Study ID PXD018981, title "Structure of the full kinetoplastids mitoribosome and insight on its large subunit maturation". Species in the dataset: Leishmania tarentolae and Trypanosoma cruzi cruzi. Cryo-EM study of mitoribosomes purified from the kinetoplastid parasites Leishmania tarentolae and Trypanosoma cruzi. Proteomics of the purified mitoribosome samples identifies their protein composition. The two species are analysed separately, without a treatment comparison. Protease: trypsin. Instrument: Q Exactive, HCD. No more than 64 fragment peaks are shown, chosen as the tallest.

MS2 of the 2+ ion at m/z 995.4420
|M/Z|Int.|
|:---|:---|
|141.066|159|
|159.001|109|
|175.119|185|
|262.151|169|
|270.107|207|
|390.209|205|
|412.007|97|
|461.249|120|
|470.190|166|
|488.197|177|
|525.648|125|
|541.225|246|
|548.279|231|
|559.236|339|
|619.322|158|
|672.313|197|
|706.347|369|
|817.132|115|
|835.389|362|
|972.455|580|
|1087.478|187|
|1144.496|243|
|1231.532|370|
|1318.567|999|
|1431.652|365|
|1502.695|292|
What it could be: {"GTEEAALSSGN[+0.9840]HESASAQSR": "99%"}
Mods: deamidation on N11 | Theoretical neutral mass: 1988.8672 Da | Intensity explained: 93% | Bonds covered: 15 of 19 | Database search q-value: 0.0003 | Protein: Uncharacterized protein (LtaPh_1612200, A0A640KCQ4) | Residues: 1673-1692 | Species: Leishmania tarentolae | Measured neutral mass: 1988.869 Da | Residues the ladder does not order: G1-A5
Fragment ions: y13 (1318.567) | y9 (972.455) | y12 (1231.532) | y7 (706.347) | y14 (1431.652) | y8 (835.389) | b6 (559.236) | y15 (1502.695) | b6-H2O (541.225) | y11 (1144.496) | y5 (548.279) | b3-H2O (270.107) | y3 (390.209) | b7 (672.313) | y10 (1087.478) | y1 (175.119) | b5 (488.197) | y2 (262.151) | b5-H2O (470.190) | b2-H2O (141.066) | y6 (619.322) | y4 (461.249)